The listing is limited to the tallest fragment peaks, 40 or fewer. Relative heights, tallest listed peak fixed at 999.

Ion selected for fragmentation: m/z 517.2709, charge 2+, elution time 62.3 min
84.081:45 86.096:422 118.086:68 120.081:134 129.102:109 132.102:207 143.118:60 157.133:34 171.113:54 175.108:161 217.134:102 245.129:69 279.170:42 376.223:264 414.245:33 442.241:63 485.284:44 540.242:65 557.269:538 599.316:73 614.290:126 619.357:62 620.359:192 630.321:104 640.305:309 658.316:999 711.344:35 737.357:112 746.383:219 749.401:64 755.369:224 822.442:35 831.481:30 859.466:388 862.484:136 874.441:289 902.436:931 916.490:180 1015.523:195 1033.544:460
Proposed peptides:
- RVGEDTPFL: high
Molecular formula: C46H72N12O15
Error: +3.1 ppm
Bond coverage: 5 of 8
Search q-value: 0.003
From protein: Pro-neuregulin-1, membrane-bound isoform (NRG1, Q02297)
Measured neutral mass: 1032.527 Da
Fragment annotation: immonium L/I 86.096 | immonium F 120.081 | y1 132.102 | PF-CO internal 217.134 | PF internal 245.129 | y2 279.170 | y3 376.223 | a4 414.245 | b4 442.241 | b5-NH3 540.242 | b5 557.269 | a6 630.321 | b6-H2O 640.305 | b6 658.316 | b7-H2O 737.357 | b7 755.369 | a8 874.441 | b8 902.436
Apparently also in the isolation window: KQVDQFLGV [z=2] - y1 118.086 | y2 175.108 | b5 599.316 | b6 746.383 | b7 859.466 | b8 916.490

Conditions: Species sampled: Homo sapiens. The study characterises the HLA class I immunopeptidome of an Ewing sarcoma cell line expressing HLA-A*02:01 to find presented epitopes of the tumour-associated antigen LOXHD1. Cells were analysed before and after interferon gamma exposure, and the eluted peptides were fractionated into pools before LC-MS. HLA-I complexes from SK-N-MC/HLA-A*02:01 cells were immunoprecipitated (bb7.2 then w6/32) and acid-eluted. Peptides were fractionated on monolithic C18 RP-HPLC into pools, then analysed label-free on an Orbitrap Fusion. Sample details: run type: fraction series; strain: SK-N-MC expressing HLA-A*02:01; material: cells; health: Ewing sarcoma; treatment: untreated; extract: HLA class I peptides (bb7.2 immunoprecipitation); fraction: 2. No protease was used to prepare these peptides. Spectrometer: Orbitrap Fusion.